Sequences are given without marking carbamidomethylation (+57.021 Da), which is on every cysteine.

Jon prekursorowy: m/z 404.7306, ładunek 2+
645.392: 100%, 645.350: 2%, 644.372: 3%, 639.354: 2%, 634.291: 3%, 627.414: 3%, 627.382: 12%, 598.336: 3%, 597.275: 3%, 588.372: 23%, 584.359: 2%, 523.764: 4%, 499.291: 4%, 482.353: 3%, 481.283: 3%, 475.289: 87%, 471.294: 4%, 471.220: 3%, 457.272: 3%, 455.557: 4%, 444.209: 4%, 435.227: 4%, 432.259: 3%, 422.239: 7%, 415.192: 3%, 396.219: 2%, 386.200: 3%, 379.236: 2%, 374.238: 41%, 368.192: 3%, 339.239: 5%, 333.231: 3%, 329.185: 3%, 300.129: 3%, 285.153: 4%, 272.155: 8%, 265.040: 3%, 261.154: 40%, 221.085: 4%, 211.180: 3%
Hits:
- YGITLGGK (0.99)
Mods: none
Formula: C37H61N9O11
Monoisotopic mass: 807.4491 Da
Matched intensity: 75%
Bonds covered: 5 of 7
Measured neutral mass: 807.447 Da
Peak annotations: 261.154 y3 +GGK, 374.238 y4 +L, 475.289 y5 +T, 588.372 y6 +I, 645.392 y7 +G, 435.227 b4, 457.272 y5-H2O, 627.382 y7-H2O, 396.219 prec-NH3++, 329.185 TLGG internal

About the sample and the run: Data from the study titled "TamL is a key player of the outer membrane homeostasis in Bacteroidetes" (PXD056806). In terms of species, the sample is from Flavobacterium johnsoniae. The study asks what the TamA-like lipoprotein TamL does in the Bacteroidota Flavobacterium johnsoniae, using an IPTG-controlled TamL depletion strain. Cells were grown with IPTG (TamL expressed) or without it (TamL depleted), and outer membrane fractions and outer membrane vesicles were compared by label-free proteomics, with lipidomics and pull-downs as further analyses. Recorded for this sample: medium: CYE medium. Peptides were produced with trypsin as the protease. Instrument = timsTOF Pro.